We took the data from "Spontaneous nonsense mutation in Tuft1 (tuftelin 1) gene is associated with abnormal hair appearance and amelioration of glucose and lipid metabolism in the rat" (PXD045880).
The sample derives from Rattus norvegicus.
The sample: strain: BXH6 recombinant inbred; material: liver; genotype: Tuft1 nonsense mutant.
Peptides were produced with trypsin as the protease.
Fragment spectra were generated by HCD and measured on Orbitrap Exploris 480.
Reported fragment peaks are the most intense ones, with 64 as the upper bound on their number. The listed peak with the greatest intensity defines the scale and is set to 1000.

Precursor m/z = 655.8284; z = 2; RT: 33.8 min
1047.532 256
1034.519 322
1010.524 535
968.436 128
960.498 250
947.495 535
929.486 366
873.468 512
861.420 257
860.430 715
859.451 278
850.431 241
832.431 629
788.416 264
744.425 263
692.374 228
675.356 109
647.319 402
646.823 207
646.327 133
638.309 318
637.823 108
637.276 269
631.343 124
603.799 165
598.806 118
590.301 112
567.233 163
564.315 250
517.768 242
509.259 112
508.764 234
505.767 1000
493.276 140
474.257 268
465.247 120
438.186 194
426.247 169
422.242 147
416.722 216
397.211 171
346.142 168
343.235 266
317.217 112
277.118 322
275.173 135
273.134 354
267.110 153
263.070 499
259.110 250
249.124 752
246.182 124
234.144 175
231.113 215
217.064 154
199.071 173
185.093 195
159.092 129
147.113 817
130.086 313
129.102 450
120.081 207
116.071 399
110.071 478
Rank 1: NWHEINSSPVK
Conf.: 99%
Other possibilities: none
Chemical formula: C58H87N17O18
Calculated mass: 1309.6415 Da
Precursor error: +0.6 ppm
Cleavages seen: 8 of 10
Measured neutral mass: 1309.642 Da
Residues the ladder does not order: N6-S8
Peak labels:
1047.532 256 = ?
1034.519 322 = ?
1010.524 535 = y9
968.436 128 = ?
960.498 250 = ?
947.495 535 = ?
929.486 366 = ?
873.468 512 = y8
861.420 257 = ?
860.430 715 = ?
859.451 278 = ?
850.431 241 = ?
832.431 629 = ?
788.416 264 = ?
744.425 263 = y7
692.374 228 = ?
675.356 109 = ?
647.319 402 = p-NH3++
646.823 207 = p-H2O++
646.327 133 = ?
638.309 318 = ?
637.823 108 = ?
637.276 269 = ?
631.343 124 = y6
603.799 165 = ?
598.806 118 = y10++
590.301 112 = y10-NH3++
567.233 163 = b4
564.315 250 = ?
517.768 242 = ?
509.259 112 = ?
508.764 234 = ?
505.767 1000 = y9++
493.276 140 = ?
474.257 268 = ?
465.247 120 = ?
438.186 194 = b3
426.247 169 = ?
422.242 147 = ?
416.722 216 = ?
397.211 171 = ?
346.142 168 = ?
343.235 266 = y3
317.217 112 = ?
277.118 322 = ?
275.173 135 = ?
273.134 354 = a2
267.110 153 = ?
263.070 499 = ?
259.110 250 = ?
249.124 752 = ?
246.182 124 = y2
234.144 175 = ?
231.113 215 = ?
217.064 154 = ?
199.071 173 = ?
185.093 195 = ?
159.092 129 = imm. W
147.113 817 = y1
130.086 313 = y1-NH3
129.102 450 = y1-H2O
120.081 207 = ?
116.071 399 = ?
110.071 478 = imm. H